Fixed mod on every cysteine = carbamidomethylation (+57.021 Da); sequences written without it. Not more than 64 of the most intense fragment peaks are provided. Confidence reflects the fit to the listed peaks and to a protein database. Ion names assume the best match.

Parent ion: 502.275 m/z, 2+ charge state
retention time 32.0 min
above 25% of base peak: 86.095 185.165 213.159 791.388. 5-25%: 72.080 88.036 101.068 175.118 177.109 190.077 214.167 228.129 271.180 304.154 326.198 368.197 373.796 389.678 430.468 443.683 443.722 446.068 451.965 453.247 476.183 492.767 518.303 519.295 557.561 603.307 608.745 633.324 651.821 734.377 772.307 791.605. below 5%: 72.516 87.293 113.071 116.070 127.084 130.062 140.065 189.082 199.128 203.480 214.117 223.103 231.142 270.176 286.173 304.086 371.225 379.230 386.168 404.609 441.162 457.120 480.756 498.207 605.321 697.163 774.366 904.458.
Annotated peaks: 175.118 [y1 +R]; 518.303 [y4 +TIE]; 633.324 [y5 +D]; 734.377 [y6 +T]; 791.388 [y7 +G]; 904.458 [y8 +I]; 213.159 [b2 +VI]; 371.225 [b4 +GT]; 774.366 [y7-NH3]; 185.165 [a2]; 72.080 [immonium V]; 86.095 [immonium L/I]
Sequence: VIGTDTIER
How sure: very high, 99%
Modifications: none | Formula: C42H74N12O16 | Backbone bonds with an ion: 6 of 8 | Taxon: Haloferax mediterranei | Observed mass: 1002.535 Da

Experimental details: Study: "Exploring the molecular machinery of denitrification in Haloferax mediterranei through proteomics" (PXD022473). The sample was prepared from Haloferax mediterranei ATCC 33500. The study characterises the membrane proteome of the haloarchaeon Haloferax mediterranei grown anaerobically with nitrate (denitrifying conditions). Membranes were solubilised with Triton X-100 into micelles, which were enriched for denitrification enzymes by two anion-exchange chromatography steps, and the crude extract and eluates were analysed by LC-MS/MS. Sample conditions: strain: R-4 (ATCC 33500); material: membrane fraction (detergent micelles); genotype: wild type; treatment: anaerobic with 50 mM nitrate (denitrifying); time: 6 days anaerobic incubation; medium: 20% salt water with 0.5% yeast extract; extract: Triton X-100 solubilised membrane proteins; method: reversed-phase peptide LC, positive ESI QTOF, Auto MS/MS. Proteins were digested with trypsin. Fragmentation was done with CID.